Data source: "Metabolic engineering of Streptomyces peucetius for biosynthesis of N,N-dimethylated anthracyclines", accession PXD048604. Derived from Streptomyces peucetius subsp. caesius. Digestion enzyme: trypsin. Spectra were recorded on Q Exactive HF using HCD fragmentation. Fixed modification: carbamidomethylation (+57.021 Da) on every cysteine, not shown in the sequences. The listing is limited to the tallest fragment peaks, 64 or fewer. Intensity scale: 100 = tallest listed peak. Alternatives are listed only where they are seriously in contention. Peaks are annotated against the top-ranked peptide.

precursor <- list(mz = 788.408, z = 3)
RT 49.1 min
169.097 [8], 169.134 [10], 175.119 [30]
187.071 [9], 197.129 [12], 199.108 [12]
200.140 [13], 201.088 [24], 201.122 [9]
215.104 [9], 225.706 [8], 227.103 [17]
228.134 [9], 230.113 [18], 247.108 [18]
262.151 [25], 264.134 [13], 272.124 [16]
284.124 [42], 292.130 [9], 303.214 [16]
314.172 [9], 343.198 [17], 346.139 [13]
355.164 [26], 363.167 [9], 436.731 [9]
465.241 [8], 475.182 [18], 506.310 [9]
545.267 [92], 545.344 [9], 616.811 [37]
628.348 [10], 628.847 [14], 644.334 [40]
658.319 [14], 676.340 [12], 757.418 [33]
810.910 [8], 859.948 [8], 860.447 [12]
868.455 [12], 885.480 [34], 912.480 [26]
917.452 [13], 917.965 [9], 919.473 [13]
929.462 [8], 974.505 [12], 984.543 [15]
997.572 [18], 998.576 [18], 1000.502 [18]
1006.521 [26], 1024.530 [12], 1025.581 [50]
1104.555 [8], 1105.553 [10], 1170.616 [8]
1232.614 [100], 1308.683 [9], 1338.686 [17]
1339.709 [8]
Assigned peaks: 175.119 -> y1 +R; 303.214 -> y2 +K; 545.344 -> y4 +IE; 1006.521 -> y9; 1232.614 -> y11 +PE; 616.811 -> y11 2+; 292.130 -> b2 +QY; 363.167 -> b3 +A; 676.340 -> b6 +EAL; 346.139 -> b3-NH3; 475.182 -> b4-NH3; 658.319 -> b6-H2O; 1000.502 -> b10-H2O; 264.134 -> a2; 230.113 -> internal-TGA; 272.124 -> internal-AEA; 314.172 -> internal-EAL; 343.198 -> internal-ITGA
Ranked matches:
#1 QYAEALITGALPESGTTDIEKR (prob. 0.90)
Modifications: none
Elemental formula: C102H167N27O37
Bond coverage: 8 of 21
Precursor neutral mass: 2362.202 Da
Order not fixed by the main ion series: Q1-Y2, E4-L6, I7-L11, P12-E13, S14-D18, I19-E20